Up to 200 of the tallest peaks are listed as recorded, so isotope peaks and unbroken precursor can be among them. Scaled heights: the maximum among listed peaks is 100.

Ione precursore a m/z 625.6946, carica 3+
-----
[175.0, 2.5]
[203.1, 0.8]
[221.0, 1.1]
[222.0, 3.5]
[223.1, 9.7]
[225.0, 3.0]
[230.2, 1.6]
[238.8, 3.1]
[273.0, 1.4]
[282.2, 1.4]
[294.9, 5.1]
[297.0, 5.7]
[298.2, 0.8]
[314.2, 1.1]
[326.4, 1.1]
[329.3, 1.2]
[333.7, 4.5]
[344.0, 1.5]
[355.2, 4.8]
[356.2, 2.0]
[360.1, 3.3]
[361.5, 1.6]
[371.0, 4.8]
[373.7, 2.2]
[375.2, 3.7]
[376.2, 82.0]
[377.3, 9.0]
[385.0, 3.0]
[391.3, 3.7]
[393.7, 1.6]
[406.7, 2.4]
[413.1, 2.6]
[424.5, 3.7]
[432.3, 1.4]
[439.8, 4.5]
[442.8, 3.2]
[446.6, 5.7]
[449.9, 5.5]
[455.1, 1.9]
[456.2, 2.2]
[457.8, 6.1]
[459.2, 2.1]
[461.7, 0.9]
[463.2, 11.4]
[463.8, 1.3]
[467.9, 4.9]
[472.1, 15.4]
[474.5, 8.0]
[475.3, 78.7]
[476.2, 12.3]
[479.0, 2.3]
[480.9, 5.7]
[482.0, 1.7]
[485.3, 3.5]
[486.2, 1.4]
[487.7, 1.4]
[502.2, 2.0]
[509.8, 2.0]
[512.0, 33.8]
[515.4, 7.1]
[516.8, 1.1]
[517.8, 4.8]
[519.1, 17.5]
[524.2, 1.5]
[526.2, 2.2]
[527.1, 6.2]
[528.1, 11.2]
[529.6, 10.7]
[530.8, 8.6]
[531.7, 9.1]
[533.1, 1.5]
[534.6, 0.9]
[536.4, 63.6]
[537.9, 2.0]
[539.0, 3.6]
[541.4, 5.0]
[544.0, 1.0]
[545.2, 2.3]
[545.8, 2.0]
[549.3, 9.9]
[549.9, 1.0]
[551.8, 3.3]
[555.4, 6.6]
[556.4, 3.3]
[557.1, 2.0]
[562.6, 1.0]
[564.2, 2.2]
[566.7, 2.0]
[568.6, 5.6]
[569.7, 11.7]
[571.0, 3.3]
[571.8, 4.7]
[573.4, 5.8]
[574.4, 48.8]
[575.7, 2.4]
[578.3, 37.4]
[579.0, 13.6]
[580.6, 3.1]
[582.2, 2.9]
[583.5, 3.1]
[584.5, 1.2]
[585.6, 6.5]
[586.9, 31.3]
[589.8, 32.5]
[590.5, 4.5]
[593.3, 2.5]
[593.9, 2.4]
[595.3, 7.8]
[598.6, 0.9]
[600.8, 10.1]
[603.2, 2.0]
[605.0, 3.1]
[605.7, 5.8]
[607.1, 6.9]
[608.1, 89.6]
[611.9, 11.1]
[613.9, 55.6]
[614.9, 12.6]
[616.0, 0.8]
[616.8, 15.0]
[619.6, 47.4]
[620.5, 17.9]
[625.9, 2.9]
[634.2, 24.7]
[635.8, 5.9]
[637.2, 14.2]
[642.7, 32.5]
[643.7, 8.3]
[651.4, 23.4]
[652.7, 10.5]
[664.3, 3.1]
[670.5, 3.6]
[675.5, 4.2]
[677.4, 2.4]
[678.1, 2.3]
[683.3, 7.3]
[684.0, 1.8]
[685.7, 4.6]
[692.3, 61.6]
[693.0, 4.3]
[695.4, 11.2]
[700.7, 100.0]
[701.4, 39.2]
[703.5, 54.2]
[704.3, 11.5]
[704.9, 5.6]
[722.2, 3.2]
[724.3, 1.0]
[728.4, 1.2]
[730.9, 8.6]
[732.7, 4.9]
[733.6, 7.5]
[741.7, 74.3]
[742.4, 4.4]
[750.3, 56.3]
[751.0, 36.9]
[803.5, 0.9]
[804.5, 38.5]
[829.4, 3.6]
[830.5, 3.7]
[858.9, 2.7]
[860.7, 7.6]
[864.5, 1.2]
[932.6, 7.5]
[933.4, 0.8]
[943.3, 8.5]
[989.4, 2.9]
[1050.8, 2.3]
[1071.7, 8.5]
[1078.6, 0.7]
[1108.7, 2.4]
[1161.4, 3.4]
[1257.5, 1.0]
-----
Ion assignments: y(1) 376.2, y(2) 475.3, y(3) 574.4, y(4) 703.5, y(5) 804.5, y(6) 932.6, y(10)²⁺ 695.4, b(5) 829.4, b(6)²⁺ 472.1, b(7) 1071.7, b(7)²⁺ 536.4, b(8)²⁺ 586.9, b(9)²⁺ 651.4, b(10)²⁺ 700.7, b(11)²⁺ 750.3, b(6)-H2O²⁺ 463.2, precursor-H2O³⁺ 619.6, y(1) 13C 377.3, y(2) 13C 476.2, y(4) 13C 704.3
Likeliest peptide: K(tmt)QQTNNQTEVVK(tmt) - 85% / (tmt)-KQQTNNQTEVVK(tmt) - 10%
Formula: C74[13C]8H141N21[15N]2O26
Calculated monoisotopic mass: 1874.0627 Da
Precursor error: -0.4 ppm
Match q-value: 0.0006
Source protein: DBIRD complex subunit ZNF326 (ZNF326, Q5BKZ1)

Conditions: organism=Homo sapiens. Conditions of this sample: strain: SH-SY5Y; material: cell lysate; extract: streptavidin enrichment of probe-labelled proteins. Digest: trypsin. The measurements used Orbitrap Fusion Lumos as the mass spectrometer and CID for fragmentation. The fragment scans are low resolution (about ±0.5 m/z).